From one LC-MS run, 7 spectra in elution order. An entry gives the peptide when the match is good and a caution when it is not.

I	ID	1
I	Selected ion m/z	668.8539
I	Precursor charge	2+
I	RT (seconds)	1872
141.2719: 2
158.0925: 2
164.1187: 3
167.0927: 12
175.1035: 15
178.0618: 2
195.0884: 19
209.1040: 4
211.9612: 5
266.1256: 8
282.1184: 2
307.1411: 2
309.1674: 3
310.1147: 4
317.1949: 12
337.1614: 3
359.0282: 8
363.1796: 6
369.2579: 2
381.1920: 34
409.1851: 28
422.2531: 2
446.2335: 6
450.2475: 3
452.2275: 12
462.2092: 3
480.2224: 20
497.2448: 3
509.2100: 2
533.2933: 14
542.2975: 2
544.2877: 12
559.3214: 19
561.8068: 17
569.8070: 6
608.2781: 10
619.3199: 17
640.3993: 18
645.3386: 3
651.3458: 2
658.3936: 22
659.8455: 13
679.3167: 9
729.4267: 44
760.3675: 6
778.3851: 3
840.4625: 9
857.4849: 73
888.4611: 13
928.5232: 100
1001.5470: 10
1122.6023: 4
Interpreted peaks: 317.19 = y3+ | 446.23 = y4+ | 559.32 = y5+ | 658.39 = y6+ | 729.43 = y7+ | 857.48 = y8+ | 928.52 = y9+ | 533.29 = y10++ | 1122.60 = y11+ | 561.81 = y11++ | 619.32 = y12++ | 409.19 = b4+ | 480.22 = b5+ | 608.28 = b6+ | 679.32 = b7+ | 778.39 = b8+ | 158.09 = y1-NH3+ | 542.30 = y5-NH3+ | 840.46 = y8-NH3+ | 462.21 = b5-H2O+ | 760.37 = b8-H2O+ | 381.19 = a4+ | 452.23 = a5+ | 659.85 = parent-H2O++ | 167.09 = int. GH-CO | 195.09 = int. GH | 209.10 = int. HA | 266.13 = int. GHA | 310.11 = int. DGH | 337.16 = int. HAQ
Sequence: VDGHAQAVLEAAR
ID confidence: 99%
Other contenders: none found
Molecular formula: C56H93N19O19; Protein's organism: Brucella abortus

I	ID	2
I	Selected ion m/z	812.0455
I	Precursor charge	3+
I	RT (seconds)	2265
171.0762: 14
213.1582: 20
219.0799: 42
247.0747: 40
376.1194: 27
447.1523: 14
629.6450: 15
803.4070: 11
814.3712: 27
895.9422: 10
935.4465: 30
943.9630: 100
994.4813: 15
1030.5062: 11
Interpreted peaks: 943.96 = y17++ | 994.48 = y18++ | 247.07 = b2+ | 376.12 = b3+ | 447.15 = b4+ | 935.45 = y17-NH3++ | 219.08 = a2+
Sequence: DMEATPGSGTC(+57.02)NHGRPTYIELK
ID confidence: 60%
Other contenders: none found

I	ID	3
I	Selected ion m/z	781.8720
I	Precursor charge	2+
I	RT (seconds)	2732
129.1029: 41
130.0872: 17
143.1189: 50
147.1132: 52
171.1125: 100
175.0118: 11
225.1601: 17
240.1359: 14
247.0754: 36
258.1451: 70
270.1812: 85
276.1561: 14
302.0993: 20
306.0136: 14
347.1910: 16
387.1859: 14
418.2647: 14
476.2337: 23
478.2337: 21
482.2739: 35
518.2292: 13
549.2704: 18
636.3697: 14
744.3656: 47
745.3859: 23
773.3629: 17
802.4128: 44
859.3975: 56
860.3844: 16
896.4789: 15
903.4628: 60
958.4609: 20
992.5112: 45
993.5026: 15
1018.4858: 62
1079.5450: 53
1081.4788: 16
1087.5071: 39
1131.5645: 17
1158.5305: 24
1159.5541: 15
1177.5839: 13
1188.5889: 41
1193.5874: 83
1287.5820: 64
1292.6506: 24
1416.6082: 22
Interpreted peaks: 147.11 = y1+ | 276.16 = y2+ | 476.23 = y4+ | 1081.48 = y9+ | 482.27 = b4+ | 744.37 = b6+ | 859.40 = b7+ | 958.46 = b8+ | 1087.51 = b9+ | 1158.53 = b10+ | 1287.58 = b11+ | 1416.61 = b12+ | 129.10 = y1-H2O+ | 130.09 = y1-NH3+ | 258.15 = y2-H2O+ | 387.19 = y3-H2O+ | 773.36 = parent-NH3++
Sequence: RLPDFDDVEAEEK
ID confidence: 99%
Other contenders: none found
Molecular formula: C67H103N17O26; Protein's organism: Brucella abortus
Likely interfering peptide: MDEGLDTGPVAMAEK, 2+, precursor 782.36. Ions: 247.08 = b2+ | 347.19 = y3+ | 478.23 = y4+ | 549.27 = y5+ | 745.39 = y7+ | 802.41 = y8+ | 903.46 = y9+ | 1018.49 = y10+ | 1131.56 = y11+ | 1188.59 = y12+

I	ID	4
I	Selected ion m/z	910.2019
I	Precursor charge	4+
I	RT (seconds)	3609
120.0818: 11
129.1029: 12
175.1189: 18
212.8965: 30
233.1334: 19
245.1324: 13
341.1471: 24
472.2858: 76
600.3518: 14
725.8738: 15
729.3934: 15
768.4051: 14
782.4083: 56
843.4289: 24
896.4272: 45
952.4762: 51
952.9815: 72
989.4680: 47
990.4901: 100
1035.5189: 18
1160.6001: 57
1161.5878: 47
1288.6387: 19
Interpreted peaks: 175.12 = y1+ | 472.29 = y4+ | 600.35 = y5+ | 729.39 = y6+ | 843.43 = y7+ | 990.49 = y8+ | 1160.60 = y10+ | 1288.64 = y11+ | 989.47 = y17++ | 896.43 = b8+ | 725.87 = b13++ | 782.41 = b14++ | 952.48 = b17++ | 1035.52 = b19-H2O++ | 341.15 = int. PEN | 120.08 = immonium F | 952.98 = b17++ 13C
Sequence: RPAAQQDEKPETVLPENPSMMQGIFNEQPSLR
ID confidence: 90%
Other contenders: none found
Molecular formula: C155H249N45O52S2; Protein's organism: Brucella abortus

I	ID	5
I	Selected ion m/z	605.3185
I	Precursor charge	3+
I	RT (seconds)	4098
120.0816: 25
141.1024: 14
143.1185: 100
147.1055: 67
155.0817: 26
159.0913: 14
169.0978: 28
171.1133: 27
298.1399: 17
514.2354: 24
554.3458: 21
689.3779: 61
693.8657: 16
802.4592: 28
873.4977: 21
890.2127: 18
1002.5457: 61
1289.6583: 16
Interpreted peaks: 689.38 = y6+ | 802.46 = y7+ | 873.50 = y8+ | 1002.55 = y9+ | 1289.66 = y12+ | 693.87 = y13++ | 171.11 = b2+ | 143.12 = a2+ | 141.10 = int. AP-CO | 155.08 = int. PG | 169.10 = int. AP
Sequence: GLDAAPGMVEALNDTVLK
ID confidence: 90%
Other contenders: none found
Molecular formula: C78H132N20O27S; Protein's organism: Brucella abortus

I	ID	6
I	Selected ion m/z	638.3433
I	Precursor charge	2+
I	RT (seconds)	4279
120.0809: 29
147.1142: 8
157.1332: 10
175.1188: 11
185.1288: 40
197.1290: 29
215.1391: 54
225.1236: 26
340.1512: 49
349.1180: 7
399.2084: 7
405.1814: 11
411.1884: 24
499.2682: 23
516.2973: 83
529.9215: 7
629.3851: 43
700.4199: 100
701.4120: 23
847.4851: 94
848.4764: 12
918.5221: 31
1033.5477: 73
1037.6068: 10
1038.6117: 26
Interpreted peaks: 175.12 = y1+ | 516.30 = y4+ | 629.39 = y5+ | 700.42 = y6+ | 847.49 = y7+ | 918.52 = y8+ | 1033.55 = y9+ | 499.27 = y4-NH3+ | 225.12 = b2-H2O+ | 340.15 = b3-H2O+ | 411.19 = b4-H2O+ | 215.14 = a2+ | 157.13 = int. AL-CO | 185.13 = int. AL | 120.08 = immonium F
Sequence: ELDAFALPLMR
ID confidence: 99%
Other contenders: none found
Molecular formula: C58H94N14O16S; Protein's organism: Brucella abortus

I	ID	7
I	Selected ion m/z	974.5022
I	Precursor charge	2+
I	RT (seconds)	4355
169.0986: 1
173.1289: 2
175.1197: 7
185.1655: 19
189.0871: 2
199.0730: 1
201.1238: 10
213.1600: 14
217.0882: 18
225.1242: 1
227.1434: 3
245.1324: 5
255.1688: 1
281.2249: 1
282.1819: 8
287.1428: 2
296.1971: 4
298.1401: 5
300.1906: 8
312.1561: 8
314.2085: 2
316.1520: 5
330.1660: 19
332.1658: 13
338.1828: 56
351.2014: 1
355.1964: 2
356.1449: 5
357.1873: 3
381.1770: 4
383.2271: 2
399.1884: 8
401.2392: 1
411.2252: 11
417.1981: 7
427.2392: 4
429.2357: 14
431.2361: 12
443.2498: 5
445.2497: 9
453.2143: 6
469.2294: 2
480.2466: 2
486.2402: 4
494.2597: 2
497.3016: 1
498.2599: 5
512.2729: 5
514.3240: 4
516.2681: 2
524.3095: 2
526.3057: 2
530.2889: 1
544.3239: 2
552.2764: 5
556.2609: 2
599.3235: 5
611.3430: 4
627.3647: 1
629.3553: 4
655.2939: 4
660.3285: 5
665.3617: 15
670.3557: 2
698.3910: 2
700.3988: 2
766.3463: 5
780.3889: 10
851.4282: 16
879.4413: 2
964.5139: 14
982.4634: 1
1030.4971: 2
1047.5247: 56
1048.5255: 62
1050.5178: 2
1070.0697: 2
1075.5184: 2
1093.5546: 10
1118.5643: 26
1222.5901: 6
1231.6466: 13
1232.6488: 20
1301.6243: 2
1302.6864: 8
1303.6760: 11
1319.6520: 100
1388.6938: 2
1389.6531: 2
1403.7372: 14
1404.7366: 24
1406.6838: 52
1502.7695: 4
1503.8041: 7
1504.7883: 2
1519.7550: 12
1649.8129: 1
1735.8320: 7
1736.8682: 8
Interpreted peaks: 175.12 = y1+ | 338.18 = y2+ | 453.21 = y3+ | 552.28 = y4+ | 665.36 = y5+ | 780.39 = y6+ | 851.43 = y7+ | 964.51 = y8+ | 1093.55 = y9+ | 1222.59 = y10+ | 1319.65 = y11+ | 660.33 = y11++ | 1406.68 = y12+ | 1519.76 = y13+ | 1735.83 = y15+ | 213.16 = b2+ | 300.19 = b3+ | 429.24 = b4+ | 629.36 = b6+ | 1389.65 = y12-NH3+ | 282.18 = b3-H2O+ | 411.23 = b4-H2O+ | 524.31 = b5-H2O+ | 611.34 = b6-H2O+ | 185.17 = a2+ | 401.24 = a4+ | 298.14 = int. VSE-H2O | 312.16 = int. SEL-H2O | 316.15 = int. VSE | 330.17 = int. SEL | 356.14 = int. PEE | 417.20 = int. SELS | 469.23 = int. PEEI | 655.29 = int. PEEIAD
Sequence: LVSELSPEEIADIVDYR
ID confidence: 99%
Other contenders: none found
Molecular formula: C86H138N20O31; Protein's organism: Brucella abortus
Likely interfering peptide: SLMLVTALAPAIGYDNAAR, 2+, precursor 974.03. Ions: 201.12 = b2+ | 332.17 = b3+ | 431.24 = y4+ | 445.25 = b4+ | 766.35 = y7+ | 1047.52 = y10+ | 1118.56 = y11+ | 1231.65 = y12+ | 1302.69 = y13+ | 1403.74 = y14+

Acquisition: Species: Brucella abortus. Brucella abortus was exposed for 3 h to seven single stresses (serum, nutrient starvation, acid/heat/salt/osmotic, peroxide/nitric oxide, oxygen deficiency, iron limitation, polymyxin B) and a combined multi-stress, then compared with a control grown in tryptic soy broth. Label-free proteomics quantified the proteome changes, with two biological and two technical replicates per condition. Conditions of this sample: strain: 104-M; material: cells. Digestion of the proteins employed trypsin. Data acquired on Q Exactive.